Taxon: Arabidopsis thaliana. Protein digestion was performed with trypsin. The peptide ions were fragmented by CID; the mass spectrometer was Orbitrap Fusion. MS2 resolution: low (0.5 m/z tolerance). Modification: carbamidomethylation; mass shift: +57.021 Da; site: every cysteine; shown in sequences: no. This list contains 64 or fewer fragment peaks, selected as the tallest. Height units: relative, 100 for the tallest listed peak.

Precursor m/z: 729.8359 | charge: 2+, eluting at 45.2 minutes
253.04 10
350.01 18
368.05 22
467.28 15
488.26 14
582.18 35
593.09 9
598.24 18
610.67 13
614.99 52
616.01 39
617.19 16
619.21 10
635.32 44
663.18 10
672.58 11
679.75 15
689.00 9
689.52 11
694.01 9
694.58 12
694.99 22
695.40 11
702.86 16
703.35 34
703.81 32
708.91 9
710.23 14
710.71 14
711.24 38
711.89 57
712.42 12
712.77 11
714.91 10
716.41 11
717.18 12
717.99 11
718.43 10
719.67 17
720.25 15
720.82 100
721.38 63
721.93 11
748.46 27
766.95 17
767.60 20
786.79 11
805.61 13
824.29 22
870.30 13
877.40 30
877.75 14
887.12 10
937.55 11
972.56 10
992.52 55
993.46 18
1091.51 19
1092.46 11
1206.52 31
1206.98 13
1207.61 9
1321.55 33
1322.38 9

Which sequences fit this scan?
HDDVDEIFNQAR (prob. 0.99)

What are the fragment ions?
720.82  precursor-H2O++
992.52  y8+
635.32  y5+
711.24  b6+
582.18  b5+
1321.55  y11+
1206.52  y10+
877.40  y7+
748.46  y6+
824.29  b7+
368.05  b3+
1091.51  y9+
993.46  y8+ isotope
350.01  b3-H2O+
467.28  b4+
488.26  y4+
1092.46  y9+ isotope
253.04  b2+
1322.38  y11+ isotope

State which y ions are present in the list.
y4, y5, y6, y7, y8, y9, y10 and y11.

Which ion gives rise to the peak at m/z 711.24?
The ion at m/z 711.24 is b6+, corresponding to the first 6 residues (HDDVDE), charge 1+.